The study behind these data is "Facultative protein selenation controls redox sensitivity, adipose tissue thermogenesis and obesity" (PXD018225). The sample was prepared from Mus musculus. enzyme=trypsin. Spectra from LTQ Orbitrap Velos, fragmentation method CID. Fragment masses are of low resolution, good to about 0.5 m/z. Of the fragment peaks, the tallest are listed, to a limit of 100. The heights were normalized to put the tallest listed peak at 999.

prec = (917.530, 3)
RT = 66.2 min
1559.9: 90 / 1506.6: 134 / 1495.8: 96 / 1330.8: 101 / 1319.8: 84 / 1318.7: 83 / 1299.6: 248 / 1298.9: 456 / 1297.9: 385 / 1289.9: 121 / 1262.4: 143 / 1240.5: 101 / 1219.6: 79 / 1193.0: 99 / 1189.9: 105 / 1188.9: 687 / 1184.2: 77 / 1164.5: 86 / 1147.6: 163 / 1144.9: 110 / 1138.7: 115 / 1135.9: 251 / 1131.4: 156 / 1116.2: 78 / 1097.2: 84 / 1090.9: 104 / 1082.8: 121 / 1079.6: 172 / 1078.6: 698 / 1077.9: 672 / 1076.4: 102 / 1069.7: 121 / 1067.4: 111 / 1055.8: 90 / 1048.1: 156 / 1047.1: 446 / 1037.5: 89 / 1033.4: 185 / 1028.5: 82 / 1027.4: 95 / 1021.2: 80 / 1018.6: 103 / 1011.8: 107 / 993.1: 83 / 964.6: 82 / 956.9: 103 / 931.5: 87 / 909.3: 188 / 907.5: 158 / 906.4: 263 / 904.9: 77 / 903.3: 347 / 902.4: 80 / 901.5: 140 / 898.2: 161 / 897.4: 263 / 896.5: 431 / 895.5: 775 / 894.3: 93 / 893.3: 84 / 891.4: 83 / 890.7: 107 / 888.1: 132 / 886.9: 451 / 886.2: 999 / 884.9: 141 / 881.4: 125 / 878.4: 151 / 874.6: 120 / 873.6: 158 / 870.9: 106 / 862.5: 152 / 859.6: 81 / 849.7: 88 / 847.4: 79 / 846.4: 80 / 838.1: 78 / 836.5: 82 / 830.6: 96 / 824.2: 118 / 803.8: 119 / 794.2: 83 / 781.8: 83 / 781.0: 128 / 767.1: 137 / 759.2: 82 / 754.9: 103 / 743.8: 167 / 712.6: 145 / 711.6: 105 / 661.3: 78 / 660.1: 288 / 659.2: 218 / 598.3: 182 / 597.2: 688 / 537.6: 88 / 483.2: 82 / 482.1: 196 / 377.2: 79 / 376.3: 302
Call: (tmt)-HDDPALTLVAGLTSNK(tmt)PADK(tmt) - high, 98%
Modified residues: a TMT 6/10/11-plex tag on the N-terminus, a TMT 6/10/11-plex tag on K16 and a TMT 6/10/11-plex tag on K20
Explained intensity: 22%
Source protein: Pyridoxal-dependent decarboxylase domain-containing protein 1 (Pdxdc1, Q99K01)
Organism: Mus musculus
Fragment ions:
m/z 886.2: y13++
m/z 597.2: b3
m/z 1077.9: y17++
m/z 376.3: y1
m/z 659.2: y4
m/z 482.1: b2
m/z 598.3: b3 isotope
m/z 878.4: b6
m/z 1193.0: y19++
m/z 1559.9: y11
m/z 1319.8: b11
m/z 1318.7: y8
m/z 483.2: b2 isotope
m/z 377.2: y1 isotope